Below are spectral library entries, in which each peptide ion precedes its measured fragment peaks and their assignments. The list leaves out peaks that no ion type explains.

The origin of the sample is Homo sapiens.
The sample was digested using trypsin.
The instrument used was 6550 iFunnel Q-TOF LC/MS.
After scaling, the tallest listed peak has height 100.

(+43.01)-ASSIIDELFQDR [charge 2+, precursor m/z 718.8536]
271.102 (100) = b(3)-H2O | 1035.508 (69) = y(8) |
384.185 (62) = b(4)-H2O | 922.430 (59) = y(7) |
565.273 (40) = y(4) | 515.285 (38) = b(5) |
289.110 (38) = b(3) | 402.196 (35) = b(4) |
201.122 (27) = internal-SI | 290.149 (27) = y(2) |
807.402 (26) = y(6) | 661.831 (24) = y(11)++ |
678.351 (20) = y(5) | 1017.489 (19) = y(8)-H2O
Estimated confidence: strong